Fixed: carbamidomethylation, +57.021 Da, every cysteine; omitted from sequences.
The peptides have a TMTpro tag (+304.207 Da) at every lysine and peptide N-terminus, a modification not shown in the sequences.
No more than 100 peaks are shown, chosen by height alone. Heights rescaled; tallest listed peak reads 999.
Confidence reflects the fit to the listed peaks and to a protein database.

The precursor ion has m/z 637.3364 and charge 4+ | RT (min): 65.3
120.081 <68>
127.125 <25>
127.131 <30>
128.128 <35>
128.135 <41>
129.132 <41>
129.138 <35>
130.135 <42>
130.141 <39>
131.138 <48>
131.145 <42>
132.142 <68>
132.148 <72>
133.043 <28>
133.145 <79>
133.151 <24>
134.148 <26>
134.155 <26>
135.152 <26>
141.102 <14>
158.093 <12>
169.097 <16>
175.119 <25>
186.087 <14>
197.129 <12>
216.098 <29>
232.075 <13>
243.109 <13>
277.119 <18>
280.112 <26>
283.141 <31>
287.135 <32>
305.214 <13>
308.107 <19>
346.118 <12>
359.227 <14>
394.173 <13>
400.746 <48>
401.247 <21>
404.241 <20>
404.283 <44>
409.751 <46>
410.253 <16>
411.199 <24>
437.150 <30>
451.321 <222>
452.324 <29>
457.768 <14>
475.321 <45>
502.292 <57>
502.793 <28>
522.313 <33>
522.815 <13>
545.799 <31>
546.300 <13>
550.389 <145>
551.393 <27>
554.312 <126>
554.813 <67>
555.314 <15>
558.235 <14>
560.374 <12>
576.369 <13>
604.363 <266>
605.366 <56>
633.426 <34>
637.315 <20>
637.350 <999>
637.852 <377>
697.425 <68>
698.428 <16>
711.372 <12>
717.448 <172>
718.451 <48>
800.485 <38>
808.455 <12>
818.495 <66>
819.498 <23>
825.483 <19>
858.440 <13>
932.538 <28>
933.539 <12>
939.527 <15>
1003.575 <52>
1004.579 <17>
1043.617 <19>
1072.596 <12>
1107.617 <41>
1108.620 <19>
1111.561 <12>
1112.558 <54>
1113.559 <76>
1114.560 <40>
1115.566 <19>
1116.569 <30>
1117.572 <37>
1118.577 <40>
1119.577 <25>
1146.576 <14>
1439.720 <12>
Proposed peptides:
1. VAEITNACFEPANQM(ox)VK (99%)
Modified residues: oxidation on M15
Calculated monoisotopic mass: 2545.3166 Da
Precursor mass error: -0.0 ppm
Cleavages seen: 13 of 16
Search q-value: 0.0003
Precursor neutral mass: 2545.316 Da
Peptide ends: one end was not made by the enzyme
Residues whose order the peaks leave open: C8-E10, P11-A12
Identified fragments:
451.321,y1
550.389,y2
697.425,y3
825.483,y4
939.527,y5
1107.617,y7
554.312,y7^2+
404.283,b1
475.321,b2
604.363,b3
717.448,b4
818.495,b5
932.538,b6
1003.575,b7
1439.720,b10
633.426,y3-CH4SO
808.455,y4-NH3
1043.617,y7-CH4SO
522.313,y7-CH4SO^2+
545.799,y7-NH3^2+
800.485,b5-H2O
1146.576,b8-NH3
576.369,a3
141.102,internal-PA-CO
158.093,internal-NA-CO
169.097,internal-PA
186.087,internal-NA
216.098,internal-TN
232.075,internal-AC
243.109,internal-NQ
277.119,internal-FE
280.112,internal-CF-CO
283.141,internal-PAN
287.135,internal-TNA
308.107,internal-CF
346.118,internal-NAC
411.199,internal-PANQ
437.150,internal-CFE
558.235,internal-PANQM(ox)
120.081,imm. F
133.043,imm. C(cam)
305.214,tag ion
127.125,reporter ion
127.131,reporter ion
128.128,reporter ion
128.135,reporter ion
129.132,reporter ion
129.138,reporter ion
130.135,reporter ion
130.141,reporter ion
131.138,reporter ion
131.145,reporter ion
132.142,reporter ion
132.148,reporter ion
133.145,reporter ion
133.151,reporter ion
134.148,reporter ion
134.155,reporter ion
135.152,reporter ion
452.324,y1 13C
522.815,y7-CH4SO^2+ 13C
546.300,y7-NH3^2+ 13C
551.393,y2 13C
554.813,y7^2+ 13C
555.314,y7^2+ 13C2
605.366,b3 13C
698.428,y3 13C
718.451,b4 13C
819.498,b5 13C
933.539,b6 13C
1004.579,b7 13C
1108.620,y7 13C

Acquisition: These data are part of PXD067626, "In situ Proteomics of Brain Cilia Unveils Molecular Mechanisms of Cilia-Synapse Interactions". Organism: Mus musculus. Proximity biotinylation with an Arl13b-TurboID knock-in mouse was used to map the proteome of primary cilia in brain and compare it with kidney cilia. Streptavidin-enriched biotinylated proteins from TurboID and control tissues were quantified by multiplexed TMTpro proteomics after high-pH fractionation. Protein digestion was performed with trypsin. These are HCD spectra.